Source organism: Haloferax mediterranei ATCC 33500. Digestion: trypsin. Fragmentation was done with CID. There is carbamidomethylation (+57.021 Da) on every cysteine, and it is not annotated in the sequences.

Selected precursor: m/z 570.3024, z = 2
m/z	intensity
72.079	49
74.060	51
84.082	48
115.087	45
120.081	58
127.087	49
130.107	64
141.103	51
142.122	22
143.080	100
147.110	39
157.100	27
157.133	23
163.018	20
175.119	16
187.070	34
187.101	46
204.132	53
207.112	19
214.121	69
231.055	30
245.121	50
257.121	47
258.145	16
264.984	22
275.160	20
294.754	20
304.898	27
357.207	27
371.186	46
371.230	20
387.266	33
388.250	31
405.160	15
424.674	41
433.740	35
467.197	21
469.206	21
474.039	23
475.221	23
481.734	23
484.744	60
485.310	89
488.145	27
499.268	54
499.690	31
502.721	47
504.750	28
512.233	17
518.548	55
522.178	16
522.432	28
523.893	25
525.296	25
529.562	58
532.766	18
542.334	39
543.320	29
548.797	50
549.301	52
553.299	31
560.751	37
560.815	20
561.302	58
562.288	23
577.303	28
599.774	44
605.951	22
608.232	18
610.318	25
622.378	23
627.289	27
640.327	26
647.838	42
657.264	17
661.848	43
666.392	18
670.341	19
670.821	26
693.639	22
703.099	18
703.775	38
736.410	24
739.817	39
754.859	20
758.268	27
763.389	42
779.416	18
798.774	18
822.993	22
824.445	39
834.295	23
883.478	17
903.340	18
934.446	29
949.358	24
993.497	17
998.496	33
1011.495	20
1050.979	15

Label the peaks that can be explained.
143.080: b1, 485.310: y5, 561.302: p-H2O^2+, 120.081: Imm-F, 499.268: y9^2+, 204.132: y2, 72.079: Imm-V, 84.082: Imm-K-NH3, 257.121: b2, 115.087: a1, 388.250: y4, 736.410: y7, 622.378: y6, 371.230: y4-NH3, 993.497: b9, 883.478: y8, 258.145: y3-NH3

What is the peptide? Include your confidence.
1. [+43.0058]-VNFNHPLAGK: 90%

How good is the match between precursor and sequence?
Taking 570.3014 as the calculated m/z, the error equals +1.7 ppm.

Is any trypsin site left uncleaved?
No.

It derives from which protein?
peptidylprolyl isomerase (C439_01857, M0J9I1), residues 170 to 179; number of other genes with the same peptide: 1.